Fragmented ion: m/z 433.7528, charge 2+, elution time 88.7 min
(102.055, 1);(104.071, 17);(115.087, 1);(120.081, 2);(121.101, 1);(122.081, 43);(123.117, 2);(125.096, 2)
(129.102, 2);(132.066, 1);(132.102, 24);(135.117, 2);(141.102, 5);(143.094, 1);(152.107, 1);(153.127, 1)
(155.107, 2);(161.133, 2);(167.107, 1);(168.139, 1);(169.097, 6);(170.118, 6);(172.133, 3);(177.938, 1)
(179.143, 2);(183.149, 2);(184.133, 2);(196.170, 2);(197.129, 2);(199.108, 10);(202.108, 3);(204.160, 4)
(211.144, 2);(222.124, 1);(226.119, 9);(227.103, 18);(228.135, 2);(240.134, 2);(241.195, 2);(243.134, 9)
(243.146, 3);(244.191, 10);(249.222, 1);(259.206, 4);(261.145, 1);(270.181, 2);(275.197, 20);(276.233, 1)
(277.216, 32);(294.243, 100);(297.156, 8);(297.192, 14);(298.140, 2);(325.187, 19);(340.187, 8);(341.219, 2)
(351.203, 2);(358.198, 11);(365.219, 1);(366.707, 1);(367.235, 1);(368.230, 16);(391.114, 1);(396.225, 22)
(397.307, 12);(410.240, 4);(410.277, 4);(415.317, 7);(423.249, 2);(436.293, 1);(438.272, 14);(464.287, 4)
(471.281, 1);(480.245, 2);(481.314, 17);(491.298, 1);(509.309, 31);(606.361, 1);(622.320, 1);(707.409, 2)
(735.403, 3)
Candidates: {"APAGVLPEL": 0.99}
Modified residues: none
Formula: C40H67N9O12
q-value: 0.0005
Order not shown by the fragments: A1-P2
Assigned peaks: 509.31 is b6 | 132.10 is y1 | 396.23 is b5 | 325.19 is int(PAGV) | 481.31 is a6 | 368.23 is a5 | 438.27 is int(PAGVL) | 358.20 is y3 | 243.13 is y2-H2O | 226.12 is int(PAG) | 340.19 is y3-H2O | 297.16 is b4 | 169.10 is b2 | 141.10 is a2 | 735.40 is b8 | 341.22 is int(AGVL) | 240.13 is b3 | 270.18 is int(GVL) | 228.14 is int(AGV) | 707.41 is a8 | 261.15 is y2 | 102.06 is imm(E) | 367.24 is int(GVLP) | 222.12 is b3-H2O | 471.28 is y4 | 606.36 is b7 | 491.30 is b6-H2O

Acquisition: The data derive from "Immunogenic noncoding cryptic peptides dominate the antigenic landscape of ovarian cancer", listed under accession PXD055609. Sample origin: Homo sapiens. Recorded for this sample: clinical group: metastatic ovarian cancer; extract: HLA class I immunopeptidome. Digestion protocol: none (no protease). The spectra come from Orbitrap Eclipse, and fragmentation was by HCD.